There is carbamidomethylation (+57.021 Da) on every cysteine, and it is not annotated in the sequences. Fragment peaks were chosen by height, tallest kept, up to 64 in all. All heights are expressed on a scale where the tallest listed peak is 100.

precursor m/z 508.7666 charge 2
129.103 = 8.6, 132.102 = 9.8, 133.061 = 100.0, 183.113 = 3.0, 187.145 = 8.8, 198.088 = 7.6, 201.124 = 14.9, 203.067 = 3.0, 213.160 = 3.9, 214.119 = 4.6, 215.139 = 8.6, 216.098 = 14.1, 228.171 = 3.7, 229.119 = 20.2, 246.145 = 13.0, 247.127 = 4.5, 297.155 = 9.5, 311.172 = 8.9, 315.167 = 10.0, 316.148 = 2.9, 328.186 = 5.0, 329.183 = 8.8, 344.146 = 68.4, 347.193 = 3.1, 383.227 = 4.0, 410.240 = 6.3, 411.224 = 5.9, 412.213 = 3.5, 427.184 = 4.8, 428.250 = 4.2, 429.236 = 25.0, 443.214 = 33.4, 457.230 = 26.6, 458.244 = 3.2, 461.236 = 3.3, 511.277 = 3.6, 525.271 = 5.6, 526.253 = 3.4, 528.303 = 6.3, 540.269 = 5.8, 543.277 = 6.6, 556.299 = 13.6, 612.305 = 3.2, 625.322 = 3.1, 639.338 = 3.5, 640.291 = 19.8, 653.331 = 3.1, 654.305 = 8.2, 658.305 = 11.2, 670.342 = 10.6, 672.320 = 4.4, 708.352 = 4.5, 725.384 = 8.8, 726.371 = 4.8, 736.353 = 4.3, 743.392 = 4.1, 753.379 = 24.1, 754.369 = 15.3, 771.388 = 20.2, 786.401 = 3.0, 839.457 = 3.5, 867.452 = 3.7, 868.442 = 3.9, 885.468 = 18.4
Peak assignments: 133.061 y1, 246.145 y2, 347.193 y3, 461.236 y4, 229.119 b2, 344.146 b3, 457.230 b4, 556.299 b5, 670.342 b6, 771.388 b7, 329.183 y3-H2O, 543.277 y5-NH3, 753.379 b7-H2O, 754.369 b7-NH3, 867.452 b8-NH3, 201.124 a2, 316.148 a3, 429.236 a4, 528.303 a5, 743.392 a7, 187.145 internal-TL-CO, 198.088 internal-NT-H2O, 213.160 internal-IV, 214.119 internal-VN, 215.139 internal-TL, 216.098 internal-NT, 297.155 internal-VNT-H2O, 315.167 internal-VNT, 328.186 internal-DIV, 428.250 internal-IVNT, 443.214 internal-DDIV
Putative peptide: IDDIVNTLN
Conf.: firm
Other contenders: n/a
Molecular formula: C43H73N11O17; Theoretical neutral mass: 1015.5186 Da; Error: +0.1 ppm; Explained intensity: 72%; Measured neutral mass: 1015.519 Da

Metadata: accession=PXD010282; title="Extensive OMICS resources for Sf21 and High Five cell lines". Species listed for the study: Spodoptera frugiperda and Trichoplusia ni. The protein sample was treated with trypsin for digestion. The peak lists were processed by MaxQuant, which moves fragments of known charge to their 1+ m/z.